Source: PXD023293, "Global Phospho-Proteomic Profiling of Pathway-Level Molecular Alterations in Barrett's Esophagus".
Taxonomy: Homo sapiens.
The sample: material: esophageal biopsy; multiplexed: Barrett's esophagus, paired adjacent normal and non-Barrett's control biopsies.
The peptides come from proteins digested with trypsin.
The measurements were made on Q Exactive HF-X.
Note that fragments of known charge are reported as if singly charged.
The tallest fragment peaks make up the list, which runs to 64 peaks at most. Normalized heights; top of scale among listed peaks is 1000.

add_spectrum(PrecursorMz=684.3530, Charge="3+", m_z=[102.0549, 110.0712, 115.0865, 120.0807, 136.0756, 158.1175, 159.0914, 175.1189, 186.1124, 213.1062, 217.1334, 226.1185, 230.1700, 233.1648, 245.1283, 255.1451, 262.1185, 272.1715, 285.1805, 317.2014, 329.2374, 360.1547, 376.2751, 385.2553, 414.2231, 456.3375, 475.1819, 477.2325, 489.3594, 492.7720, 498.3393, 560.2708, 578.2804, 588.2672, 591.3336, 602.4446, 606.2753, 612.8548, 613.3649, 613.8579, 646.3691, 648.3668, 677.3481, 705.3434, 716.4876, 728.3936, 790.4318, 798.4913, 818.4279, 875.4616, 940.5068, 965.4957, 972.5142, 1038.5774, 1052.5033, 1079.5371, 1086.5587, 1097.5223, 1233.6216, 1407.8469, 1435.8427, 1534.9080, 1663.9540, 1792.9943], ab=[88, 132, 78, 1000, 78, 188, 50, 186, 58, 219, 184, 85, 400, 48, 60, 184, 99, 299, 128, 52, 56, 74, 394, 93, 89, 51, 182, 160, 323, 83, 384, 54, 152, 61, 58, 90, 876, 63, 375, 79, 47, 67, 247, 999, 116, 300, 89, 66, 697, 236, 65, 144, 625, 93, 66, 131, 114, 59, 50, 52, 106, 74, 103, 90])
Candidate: (+229.16)-SC(+57.02)EVLFNPFDDIIPR
ID confidence: 0.99
Modified residues: a TMT 6/10/11-plex tag on the N-terminus and carbamidomethylation on C2 | Theoretical neutral mass: 2050.0397 Da | Error: -1.2 ppm | Matched intensity: 71% | Cleavages seen: 14 of 14 | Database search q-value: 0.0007 | Taxon: Homo sapiens | Observed mass: 2050.037 Da
Peaks accounted for:
175.1189: y1
272.1715: y2
385.2553: y3
498.3393: y4
613.3649: y5
728.3936: y6
875.4616: y7
972.5142: y8
1086.5587: y9
1233.6216: y10
317.2014: b1
477.2325: b2
606.2753: b3
705.3434: b4
818.4279: b5
965.4957: b6
1079.5371: b7
255.1451: y2-NH3
588.2672: b3-H2O
578.2804: a3
677.3481: a4
790.4318: a5
217.1334: internal PF-CO
245.1283: internal PF
262.1185: internal FN
360.1547: internal PFD
475.1819: internal PFDD
102.0549: imm E
120.0807: imm F
230.1700: tag ion